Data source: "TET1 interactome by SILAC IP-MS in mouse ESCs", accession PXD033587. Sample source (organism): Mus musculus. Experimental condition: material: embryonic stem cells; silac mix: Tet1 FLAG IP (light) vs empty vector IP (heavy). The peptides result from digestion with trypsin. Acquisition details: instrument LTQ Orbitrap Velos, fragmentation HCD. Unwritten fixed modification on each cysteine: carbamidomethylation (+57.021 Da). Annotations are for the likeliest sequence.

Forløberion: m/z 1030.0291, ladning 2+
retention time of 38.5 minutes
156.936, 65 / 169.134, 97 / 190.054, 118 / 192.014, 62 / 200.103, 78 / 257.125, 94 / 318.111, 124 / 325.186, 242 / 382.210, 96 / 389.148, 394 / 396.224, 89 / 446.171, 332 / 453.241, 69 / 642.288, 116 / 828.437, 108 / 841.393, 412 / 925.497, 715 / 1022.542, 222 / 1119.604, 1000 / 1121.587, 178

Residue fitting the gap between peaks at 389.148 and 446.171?
Taking the difference yields 57.023, in agreement with glycine (G), residue mass 57.021.

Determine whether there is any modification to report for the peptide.
Yes - acetylation on the N-terminus and oxidation on M1.

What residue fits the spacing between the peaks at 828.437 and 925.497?
It works out to 97.060, which fits proline (P) (residue mass 97.053).

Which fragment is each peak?
b1 190.054
QA internal 200.103
QAG internal 257.125
b2 318.111
PVQ internal 325.186
GPVQ internal 382.210
b3 389.148
PVQA internal 396.224
b4 446.171
b6 642.288
y8 828.437
b8 841.393
y9 925.497
y10 1022.542
y11 1119.604

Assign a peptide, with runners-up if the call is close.
(+42.01)-M(+15.99)QAGPVQAVPPPPPVATESK [0.99]

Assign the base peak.
m/z 1119.604, ion y11, the last 11 residues (PPPPPVATESK), charge 1+.

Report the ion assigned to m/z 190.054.
Ion: b1. m/z: 190.054. Corresponds to the first residue (M), charge 1+.